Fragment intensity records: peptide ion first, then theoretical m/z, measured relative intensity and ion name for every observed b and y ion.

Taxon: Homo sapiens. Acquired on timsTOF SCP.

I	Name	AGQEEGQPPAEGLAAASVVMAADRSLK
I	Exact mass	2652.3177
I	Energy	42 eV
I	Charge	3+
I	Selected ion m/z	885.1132
386.167;43(b4+) 503.330;37(y4+) 515.210;46(b5+) 572.231;41(b6+)
588.824;89(y11++) 689.394;52(y6+) 695.380;83(y14++) 700.290;62(b7+)
844.954;69(y17++) 928.999;57(y19++) 977.525;100(y20++) 990.540;54(y9+)
1247.678;33(y12+) 1335.618;57(b14+) 1389.752;41(y14+)

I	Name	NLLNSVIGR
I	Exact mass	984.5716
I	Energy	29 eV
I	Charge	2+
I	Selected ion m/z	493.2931
228.134;33(b2+) 232.140;63(y2+) 341.218;63(b3+) 345.224;46(y3+)
444.293;51(y4+) 455.261;38(b4+) 531.325;78(y5+) 542.293;32(b5+)
645.368;100(y6+) 758.452;95(y7+)

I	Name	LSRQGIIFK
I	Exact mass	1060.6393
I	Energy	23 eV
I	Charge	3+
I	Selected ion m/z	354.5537
294.181;36(y2+) 357.224;38(b3+) 407.265;38(y3+) 431.269;37(y7++)
474.785;100(y8++) 485.283;56(b4+) 520.349;29(y4+) 542.305;92(b5+)
655.389;58(b6+) 705.429;17(y6+)

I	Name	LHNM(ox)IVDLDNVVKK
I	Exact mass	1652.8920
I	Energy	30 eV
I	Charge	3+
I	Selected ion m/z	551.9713
251.150;35(b2+) 294.197;57(y5++) 313.160;30(b5++) 362.694;45(b6++)
365.193;45(b3+) 374.276;35(y3+) 420.208;60(b7++) 473.345;43(y4+)
476.750;61(b8++) 512.229;100(b4+) 515.301;39(y9++) 587.388;44(y5+)
625.313;62(b5+) 690.353;65(b12++) 702.382;40(y12++) 702.414;26(y6+)
724.381;24(b6+) 815.499;37(y7+) 839.408;29(b7+) 930.525;9(y8+)
1029.594;30(y9+) 1142.678;39(y10+) 1181.562;23(b10+)

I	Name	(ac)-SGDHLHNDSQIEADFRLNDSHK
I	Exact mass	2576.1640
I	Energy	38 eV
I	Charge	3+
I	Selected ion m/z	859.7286
371.204;65(y3+) 439.157;100(b4+) 486.231;30(y4+) 508.767;53(y8++)
552.241;87(b5+) 567.234;65(b10++) 689.300;76(b6+) 830.408;71(y14++)
944.943;81(y16++) 1013.472;46(y17++) 1016.527;35(y8+)

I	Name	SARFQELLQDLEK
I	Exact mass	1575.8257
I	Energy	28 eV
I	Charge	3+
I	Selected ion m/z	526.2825
276.155;76(y2+) 315.178;55(b3+) 360.177;98(b6++) 389.239;80(y3+)
462.246;49(b4+) 504.266;63(y4+) 590.305;89(b5+) 632.325;90(y5+)
709.886;88(y11++) 719.347;80(b6+) 745.404;100(y12++) 745.409;82(y6+)
832.431;99(b7+) 987.536;69(y8+)

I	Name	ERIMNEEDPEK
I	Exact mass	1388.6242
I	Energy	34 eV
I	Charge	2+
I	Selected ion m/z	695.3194
373.208;100(y3+) 488.235;47(y4+) 530.276;71(b4+) 644.318;59(b5+)
773.361;58(b6+) 902.404;41(b7+) 1017.431;47(b8+) 1243.526;24(b10+)